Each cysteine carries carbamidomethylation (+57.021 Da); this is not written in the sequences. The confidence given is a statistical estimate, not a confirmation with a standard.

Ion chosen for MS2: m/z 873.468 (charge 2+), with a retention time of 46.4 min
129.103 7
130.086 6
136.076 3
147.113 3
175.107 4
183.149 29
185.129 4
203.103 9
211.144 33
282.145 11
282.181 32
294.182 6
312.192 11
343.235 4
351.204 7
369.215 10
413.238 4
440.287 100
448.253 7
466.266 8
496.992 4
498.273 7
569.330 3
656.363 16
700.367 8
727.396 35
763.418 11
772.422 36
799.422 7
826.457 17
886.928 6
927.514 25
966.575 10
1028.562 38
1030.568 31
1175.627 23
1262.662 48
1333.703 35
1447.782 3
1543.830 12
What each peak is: 129.103 (y1-H2O+), 130.086 (y1-NH3+), 147.113 (y1+), 175.107 (a2+), 183.149 (int. PL-CO), 185.129 (int. LA), 203.103 (b2+), 211.144 (int. PL), 282.145 (b3-H2O+), 282.181 (int. PLA), 294.182 (int. PPV), 312.192 (int. TPL), 343.235 (y3+), 369.215 (int. PLAS), 413.238 (b4+), 440.287 (y4+), 466.266 (b5-H2O+), 569.330 (y5+), 656.363 (y6+), 700.367 (b7-H2O+), 727.396 (y7+), 763.418 (y15-H2O++), 772.422 (y15++), 826.457 (y8+), 927.514 (y9+), 1028.562 (y10+), 1175.627 (y11+), 1262.662 (y12+), 1333.703 (y13+), 1543.830 (y15+)
Peptide matches:
- TTPLASFTTVASEPPVK	99%
Chemical formula: C79H128N18O26
Order taken from the database: P3-L4, P15-V16

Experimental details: In terms of species, the sample is from Homo sapiens. Fragmentation mode: HCD.